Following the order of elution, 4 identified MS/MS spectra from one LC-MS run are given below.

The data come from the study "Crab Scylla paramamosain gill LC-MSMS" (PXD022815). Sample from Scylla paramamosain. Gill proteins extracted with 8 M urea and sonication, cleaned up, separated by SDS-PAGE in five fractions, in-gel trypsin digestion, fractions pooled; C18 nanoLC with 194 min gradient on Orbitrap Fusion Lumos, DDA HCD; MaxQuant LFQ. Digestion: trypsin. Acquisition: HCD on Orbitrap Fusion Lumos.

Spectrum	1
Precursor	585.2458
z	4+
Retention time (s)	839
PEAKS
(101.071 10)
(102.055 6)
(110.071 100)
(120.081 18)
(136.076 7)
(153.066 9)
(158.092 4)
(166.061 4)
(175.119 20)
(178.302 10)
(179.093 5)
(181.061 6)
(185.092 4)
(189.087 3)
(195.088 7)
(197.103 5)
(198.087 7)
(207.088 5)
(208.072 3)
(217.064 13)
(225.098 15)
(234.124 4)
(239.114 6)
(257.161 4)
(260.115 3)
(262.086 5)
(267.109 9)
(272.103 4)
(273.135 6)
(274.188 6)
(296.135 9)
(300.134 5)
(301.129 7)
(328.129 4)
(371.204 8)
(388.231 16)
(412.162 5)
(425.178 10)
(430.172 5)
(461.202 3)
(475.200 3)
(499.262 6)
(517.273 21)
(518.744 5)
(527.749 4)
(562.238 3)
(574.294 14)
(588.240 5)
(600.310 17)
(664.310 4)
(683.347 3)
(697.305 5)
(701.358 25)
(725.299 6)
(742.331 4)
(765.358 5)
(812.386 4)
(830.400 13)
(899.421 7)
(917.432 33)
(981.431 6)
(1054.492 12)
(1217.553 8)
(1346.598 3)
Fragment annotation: 175.119 -> y1, 274.188 -> y2, 388.231 -> y3, 517.273 -> y4, 664.310 -> y5, 765.358 -> y6, 981.431 -> y8, 262.086 -> b2, 158.092 -> y1-NH3, 257.161 -> y2-NH3, 371.204 -> y3-NH3, 499.262 -> y4-H2O, 600.310 -> y5-CH4SO, 701.358 -> y6-CH4SO, 830.400 -> y7-CH4SO, 917.432 -> y8-CH4SO, 1054.492 -> y9-CH4SO, 1217.553 -> y10-CH4SO, 1346.598 -> y11-CH4SO, 198.087 -> b2-CH4SO, 296.135 -> internal HGT, 412.162 -> internal HEY-H2O, 425.178 -> internal GTHE, 430.172 -> internal HEY, 102.055 -> immonium E, 110.071 -> immonium H, 120.081 -> immonium F, 136.076 -> immonium Y
Likeliest peptide: M[Oxidation]NFSHGTHEYHSETM[Oxidation]ENVR
Certainty: strong
Not ruled out: -
Mass error: +0.1 ppm
Protein's organism: Scylla paramamosain
Observed mass: 2336.954 Da

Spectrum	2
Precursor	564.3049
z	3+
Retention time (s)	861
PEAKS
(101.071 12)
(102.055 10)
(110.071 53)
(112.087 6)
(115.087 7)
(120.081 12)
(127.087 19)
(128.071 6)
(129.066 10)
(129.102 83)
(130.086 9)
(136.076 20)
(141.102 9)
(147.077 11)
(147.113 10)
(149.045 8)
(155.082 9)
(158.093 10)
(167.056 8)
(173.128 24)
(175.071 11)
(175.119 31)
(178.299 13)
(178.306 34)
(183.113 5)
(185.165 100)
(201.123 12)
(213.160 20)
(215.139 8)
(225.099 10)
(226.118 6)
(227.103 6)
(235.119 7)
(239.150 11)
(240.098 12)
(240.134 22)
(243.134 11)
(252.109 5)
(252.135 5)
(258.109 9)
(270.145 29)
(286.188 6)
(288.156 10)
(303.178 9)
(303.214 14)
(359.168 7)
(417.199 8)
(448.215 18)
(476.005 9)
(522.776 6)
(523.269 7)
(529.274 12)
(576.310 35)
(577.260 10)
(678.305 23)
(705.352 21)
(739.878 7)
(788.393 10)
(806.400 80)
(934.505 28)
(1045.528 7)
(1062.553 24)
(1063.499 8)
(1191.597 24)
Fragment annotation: 147.113 -> y1, 303.214 -> y2, 576.310 -> y5, 705.352 -> y6, 806.400 -> y7, 1062.553 -> y9, 1191.597 -> y10, 739.878 -> y13^2, 213.160 -> b2, 129.102 -> y1-H2O, 130.086 -> y1-NH3, 286.188 -> y2-NH3, 788.393 -> y7-H2O, 1045.528 -> y9-NH3, 522.776 -> y9-H2O^2, 523.269 -> y9-NH3^2, 185.165 -> a2, 270.145 -> internal ISS-H2O, 288.156 -> internal ISS, 417.199 -> internal SSIE, 101.071 -> immonium Q, 102.055 -> immonium E, 112.087 -> immonium R-NH3
Likeliest peptide: VISSIEQKTEGSERK
Certainty: very strong
Not ruled out: -
Mass error: +1.9 ppm
Observed mass: 1689.893 Da

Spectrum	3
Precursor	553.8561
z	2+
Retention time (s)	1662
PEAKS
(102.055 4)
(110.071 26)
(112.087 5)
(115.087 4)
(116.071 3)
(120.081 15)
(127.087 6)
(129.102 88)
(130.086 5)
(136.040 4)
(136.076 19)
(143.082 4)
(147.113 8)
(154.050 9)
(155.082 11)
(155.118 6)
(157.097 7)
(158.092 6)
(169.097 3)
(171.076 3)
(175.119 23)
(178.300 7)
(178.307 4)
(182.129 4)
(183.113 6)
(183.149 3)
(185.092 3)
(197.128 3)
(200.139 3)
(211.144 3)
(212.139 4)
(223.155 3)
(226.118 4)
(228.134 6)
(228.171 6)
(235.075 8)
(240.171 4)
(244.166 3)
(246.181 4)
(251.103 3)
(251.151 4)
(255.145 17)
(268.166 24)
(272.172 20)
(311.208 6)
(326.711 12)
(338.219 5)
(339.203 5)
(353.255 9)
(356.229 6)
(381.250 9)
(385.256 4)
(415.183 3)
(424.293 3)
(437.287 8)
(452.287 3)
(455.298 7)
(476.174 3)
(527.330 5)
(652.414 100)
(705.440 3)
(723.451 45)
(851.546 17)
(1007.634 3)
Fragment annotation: 175.119 -> y1, 272.172 -> y2, 385.256 -> y3, 652.414 -> y6, 326.711 -> y6^2, 723.451 -> y7, 851.546 -> y8, 1007.634 -> y10, 157.097 -> b2, 455.298 -> b5, 158.092 -> y1-NH3, 255.145 -> y2-NH3, 437.287 -> b5-H2O, 268.166 -> b6-NH3^2, 129.102 -> a2, 228.171 -> a3, 127.087 -> internal PG-CO, 155.082 -> internal PG, 169.097 -> internal AP, 183.149 -> internal IP-CO, 200.139 -> internal KA, 211.144 -> internal IP, 226.118 -> internal APG, 339.203 -> internal APGI, 356.229 -> internal GVKA, 381.250 -> internal PGII, 112.087 -> immonium R-NH3
Likeliest peptide: VGVKAPGIIPR
Certainty: very strong
Not ruled out: -
Mass error: +0.4 ppm
Protein's organism: Scylla paramamosain
Observed mass: 1105.698 Da

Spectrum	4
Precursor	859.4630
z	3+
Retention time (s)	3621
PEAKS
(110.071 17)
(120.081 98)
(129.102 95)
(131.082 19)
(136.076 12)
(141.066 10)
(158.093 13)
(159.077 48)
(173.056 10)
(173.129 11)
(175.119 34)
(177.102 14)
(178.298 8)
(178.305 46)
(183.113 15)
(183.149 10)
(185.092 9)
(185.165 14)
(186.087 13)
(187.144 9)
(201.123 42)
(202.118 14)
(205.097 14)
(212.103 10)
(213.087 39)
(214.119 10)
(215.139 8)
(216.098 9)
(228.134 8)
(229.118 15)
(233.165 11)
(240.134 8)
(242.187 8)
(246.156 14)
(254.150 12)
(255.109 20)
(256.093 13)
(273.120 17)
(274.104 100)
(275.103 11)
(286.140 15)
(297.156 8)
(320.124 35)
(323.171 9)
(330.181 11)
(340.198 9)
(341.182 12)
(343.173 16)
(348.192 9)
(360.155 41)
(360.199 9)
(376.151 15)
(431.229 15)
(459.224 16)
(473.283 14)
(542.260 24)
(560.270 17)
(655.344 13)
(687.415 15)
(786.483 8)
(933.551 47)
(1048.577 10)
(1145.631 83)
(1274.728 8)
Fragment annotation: 175.119 -> y1, 246.156 -> y2, 360.199 -> y3, 473.283 -> y4, 687.415 -> y6, 786.483 -> y7, 933.551 -> y8, 1048.577 -> y9, 1145.631 -> y10, 159.077 -> b2, 274.104 -> b3, 158.093 -> y1-NH3, 343.173 -> y3-NH3, 141.066 -> b2-H2O, 256.093 -> b3-H2O, 131.082 -> a2, 173.056 -> internal GD, 173.129 -> internal SL-CO, 177.102 -> internal GF-CO, 183.113 -> internal SL-H2O, 185.092 -> internal PD-CO, 186.087 -> internal NA, 187.144 -> internal TI-CO, 201.123 -> internal SL, 205.097 -> internal GF, 213.087 -> internal PD, 214.119 -> internal VGG, 215.139 -> internal TI, 216.098 -> internal GAS, 228.134 -> internal IN, 229.118 -> internal DI, 242.187 -> internal LK, 273.120 -> internal GGAS, 286.140 -> internal GDI, 320.124 -> internal DGF, 330.181 -> internal FVT-H2O, 341.182 -> internal KPD, 348.192 -> internal FVT, 360.155 -> internal PDF, 459.224 -> internal PDFV, 560.270 -> internal PDFVT, 120.081 -> immonium F
Likeliest peptide: TGDIDGFLVGGASLKPDFVTIINAR
Certainty: strong
Not ruled out: -
Mass error: +1.0 ppm
Observed mass: 2575.367 Da